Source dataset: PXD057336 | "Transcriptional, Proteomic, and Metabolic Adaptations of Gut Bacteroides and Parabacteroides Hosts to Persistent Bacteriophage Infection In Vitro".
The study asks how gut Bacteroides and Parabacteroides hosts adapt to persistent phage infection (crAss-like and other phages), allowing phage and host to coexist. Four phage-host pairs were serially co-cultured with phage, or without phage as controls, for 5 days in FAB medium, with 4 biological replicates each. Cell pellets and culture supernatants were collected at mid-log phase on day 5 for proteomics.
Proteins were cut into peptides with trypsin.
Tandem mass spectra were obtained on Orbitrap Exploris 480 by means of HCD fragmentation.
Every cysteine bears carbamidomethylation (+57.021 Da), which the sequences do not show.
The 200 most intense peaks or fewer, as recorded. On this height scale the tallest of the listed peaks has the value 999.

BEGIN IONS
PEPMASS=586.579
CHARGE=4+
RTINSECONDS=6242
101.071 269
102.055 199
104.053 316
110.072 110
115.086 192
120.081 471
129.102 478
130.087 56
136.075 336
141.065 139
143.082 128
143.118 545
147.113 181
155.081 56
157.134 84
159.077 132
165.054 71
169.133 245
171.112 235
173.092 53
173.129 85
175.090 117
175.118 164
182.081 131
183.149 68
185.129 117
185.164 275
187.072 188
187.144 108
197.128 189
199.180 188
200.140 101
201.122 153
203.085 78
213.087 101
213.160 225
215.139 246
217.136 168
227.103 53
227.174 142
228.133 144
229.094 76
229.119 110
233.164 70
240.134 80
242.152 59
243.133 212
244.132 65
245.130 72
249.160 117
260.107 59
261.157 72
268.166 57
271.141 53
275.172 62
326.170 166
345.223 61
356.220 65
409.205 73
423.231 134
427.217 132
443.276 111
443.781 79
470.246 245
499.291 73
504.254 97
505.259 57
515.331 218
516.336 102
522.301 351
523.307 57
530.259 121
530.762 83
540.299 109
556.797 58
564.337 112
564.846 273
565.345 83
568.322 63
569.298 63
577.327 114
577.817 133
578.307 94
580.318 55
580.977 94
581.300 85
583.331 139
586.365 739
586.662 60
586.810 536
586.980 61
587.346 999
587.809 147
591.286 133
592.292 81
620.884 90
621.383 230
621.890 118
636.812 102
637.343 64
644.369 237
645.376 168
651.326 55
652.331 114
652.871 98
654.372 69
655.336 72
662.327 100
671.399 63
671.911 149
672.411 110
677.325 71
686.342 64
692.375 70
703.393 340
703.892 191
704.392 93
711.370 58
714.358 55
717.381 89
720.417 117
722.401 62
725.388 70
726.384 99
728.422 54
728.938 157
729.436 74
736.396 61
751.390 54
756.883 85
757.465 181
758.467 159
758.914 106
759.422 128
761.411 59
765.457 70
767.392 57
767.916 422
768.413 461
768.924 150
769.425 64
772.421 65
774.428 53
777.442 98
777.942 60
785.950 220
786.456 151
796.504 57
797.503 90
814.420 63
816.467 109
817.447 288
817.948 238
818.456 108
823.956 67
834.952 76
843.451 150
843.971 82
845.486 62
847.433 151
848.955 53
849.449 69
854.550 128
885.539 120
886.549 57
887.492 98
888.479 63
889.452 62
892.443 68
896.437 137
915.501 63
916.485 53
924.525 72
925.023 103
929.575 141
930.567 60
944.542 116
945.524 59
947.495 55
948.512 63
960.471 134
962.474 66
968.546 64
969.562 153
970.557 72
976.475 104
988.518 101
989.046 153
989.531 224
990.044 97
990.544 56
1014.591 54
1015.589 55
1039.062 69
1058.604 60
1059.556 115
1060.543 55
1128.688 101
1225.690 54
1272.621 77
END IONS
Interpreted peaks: E immonium at 102.06; F immonium at 120.08; a2 at 143.12; b2 at 171.11; y1 at 175.12; b3 at 268.17; internal-PVE at 326.17; y3 at 423.23; internal-PVET at 427.22; y4 at 522.30; y4 13C at 523.31; internal-PVETI at 540.30; y11^2 at 652.87; y12^2 at 703.39; y12^2 13C at 703.89; y12^2 13C2 at 704.39; y13-H2O^2 at 758.91; y13-H2O^2 13C at 759.42; y13^2 at 767.92; y14^2 at 817.45; y14^2 13C at 817.95; y14^2 13C2 at 818.46; y16-H2O^2 at 915.50; y16^2 at 924.53; y16^2 13C at 925.02; y8 at 948.51; y17^2 at 989.05
Interpretation: AVPVETIVETSRIPESIVTFR 90%
Modifications: none | Elemental formula: C105H175N27O33 | Calculated monoisotopic mass: 2342.2846 Da | Intensity explained: 19% | Bonds covered: 12 of 20 | Measured neutral mass: 2342.287 Da | Stretches of unproven order: A1-V2, T6-I7, S11-I13, P14-I17, T19-F20
Probably mixed in: AAQLLNDLHVPFEMNALSAHR, 4+, precursor 587.55. Ions: b2 at 143.08; b3 at 271.14; y4 at 470.25; y5 at 583.33; y7 at 768.41; y11 at 1272.62